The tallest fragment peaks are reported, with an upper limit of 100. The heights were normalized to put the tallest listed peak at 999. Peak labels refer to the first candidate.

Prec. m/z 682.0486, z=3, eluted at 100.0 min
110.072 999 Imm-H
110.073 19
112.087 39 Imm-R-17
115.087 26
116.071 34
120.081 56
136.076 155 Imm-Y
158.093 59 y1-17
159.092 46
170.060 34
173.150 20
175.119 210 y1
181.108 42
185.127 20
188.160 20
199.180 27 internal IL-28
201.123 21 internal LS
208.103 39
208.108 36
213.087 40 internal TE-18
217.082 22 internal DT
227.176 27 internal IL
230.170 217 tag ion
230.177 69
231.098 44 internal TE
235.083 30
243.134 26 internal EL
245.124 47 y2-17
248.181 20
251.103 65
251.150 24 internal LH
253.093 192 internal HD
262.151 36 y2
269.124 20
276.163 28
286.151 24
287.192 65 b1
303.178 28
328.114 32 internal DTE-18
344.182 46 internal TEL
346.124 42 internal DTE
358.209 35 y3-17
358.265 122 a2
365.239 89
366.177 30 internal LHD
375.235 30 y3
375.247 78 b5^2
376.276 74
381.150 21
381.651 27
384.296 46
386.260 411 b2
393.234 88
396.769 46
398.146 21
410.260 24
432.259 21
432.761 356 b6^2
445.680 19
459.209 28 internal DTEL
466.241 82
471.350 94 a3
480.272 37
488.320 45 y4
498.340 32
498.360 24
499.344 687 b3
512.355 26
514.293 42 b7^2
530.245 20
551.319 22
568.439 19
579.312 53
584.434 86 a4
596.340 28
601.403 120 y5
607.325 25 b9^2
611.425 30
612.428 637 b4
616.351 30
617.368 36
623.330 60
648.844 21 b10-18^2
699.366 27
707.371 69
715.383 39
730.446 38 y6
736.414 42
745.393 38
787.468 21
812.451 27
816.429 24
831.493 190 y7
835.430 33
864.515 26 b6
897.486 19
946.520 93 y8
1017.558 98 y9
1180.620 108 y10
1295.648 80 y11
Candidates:
1) (+229.16)-GVILHDYADTELLLSR | 99%
Precursor mass error: +1.8 ppm; Protein match: [F-actin]-monooxygenase MICAL3 (MICAL3, Q7RTP6); Residues: 312-327; Precursor neutral mass: 2043.124 Da; Residues the ladder does not order: none

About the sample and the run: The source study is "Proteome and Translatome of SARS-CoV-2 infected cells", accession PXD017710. Species of origin: Homo sapiens. The sample: run type: fraction series; material: cells; fraction: 4. The peptides come from proteins digested with trypsin. The instrument in this experiment was Q Exactive HF; ions were fragmented by HCD.